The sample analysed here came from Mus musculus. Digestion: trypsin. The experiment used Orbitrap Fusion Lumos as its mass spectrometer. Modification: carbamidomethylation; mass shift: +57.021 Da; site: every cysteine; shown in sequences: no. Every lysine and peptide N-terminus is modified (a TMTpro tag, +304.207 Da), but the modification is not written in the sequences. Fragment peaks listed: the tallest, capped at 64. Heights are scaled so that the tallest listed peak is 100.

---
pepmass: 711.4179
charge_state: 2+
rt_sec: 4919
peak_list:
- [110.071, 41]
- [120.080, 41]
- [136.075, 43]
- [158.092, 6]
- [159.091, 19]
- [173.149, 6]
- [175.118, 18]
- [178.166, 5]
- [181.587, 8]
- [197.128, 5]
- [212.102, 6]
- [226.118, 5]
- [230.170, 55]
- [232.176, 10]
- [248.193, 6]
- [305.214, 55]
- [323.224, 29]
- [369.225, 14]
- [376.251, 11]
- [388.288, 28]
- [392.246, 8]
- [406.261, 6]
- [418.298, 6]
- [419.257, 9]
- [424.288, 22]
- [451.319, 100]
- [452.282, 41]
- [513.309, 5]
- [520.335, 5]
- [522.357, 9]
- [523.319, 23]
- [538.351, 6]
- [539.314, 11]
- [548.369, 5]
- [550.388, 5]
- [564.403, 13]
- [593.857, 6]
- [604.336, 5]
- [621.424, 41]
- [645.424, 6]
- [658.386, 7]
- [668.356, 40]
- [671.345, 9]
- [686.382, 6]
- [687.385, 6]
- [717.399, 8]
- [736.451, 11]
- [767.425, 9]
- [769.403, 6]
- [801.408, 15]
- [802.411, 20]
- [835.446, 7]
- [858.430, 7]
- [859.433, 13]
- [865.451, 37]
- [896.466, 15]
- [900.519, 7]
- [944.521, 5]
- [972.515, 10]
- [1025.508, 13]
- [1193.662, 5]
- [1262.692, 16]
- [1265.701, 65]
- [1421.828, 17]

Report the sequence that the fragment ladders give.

The precursor's neutral mass is 1420.821 Da, given m/z 711.4179 and charge 2+.

From a start of water plus a proton (19.018), the y ions read from the C-terminal end:
y1 451.319: +432.301 = K(+304.21)
y2 564.403: +113.084 = L/I
y3 621.424: +57.021 = G
y4 736.451: +115.027 = D
What remains between the final y ion and the whole peptide (MH+)? 685.38 = a stretch that the mass alone does not identify

b fragments, read from the N-terminus, starting with one proton (1.007):
b1 452.282: +451.275 = F with the terminal +304.21
b2 523.319: +71.037 = A
b3 686.382: +163.063 = Y
b4 801.408: +115.026 = D
b5 858.430: +57.022 = G
What remains between the final b ion and the whole peptide (MH+, less water)? 545.39 = possibly K(+304.21) + L/I

The spectrum matches FAYDGLK, whose calculated mass is 1420.821 Da. The steps do not tell L from I, so the letters chosen there are not shown by the ladders.

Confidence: 99%
Interpreted peaks: 120.080 = imm. F, 136.075 = imm. Y, 305.214 = tag ion, 424.288 = a1, 451.319 = y1, 452.282 = b1, 523.319 = b2, 564.403 = y2, 621.424 = y3, 658.386 = a3, 686.382 = b3, 736.451 = y4, 801.408 = b4, 858.430 = b5, 1421.828 = p
Likely interfering peptide: SFEVEEIEPPNSTPPR/3 at m/z 711.37, with 175.118 = y1, 369.225 = y3, 539.314 = b2, 668.356 = b3, 671.345 = y6, 767.425 = b4, 865.451 = y8, 896.466 = b5, 1025.508 = b6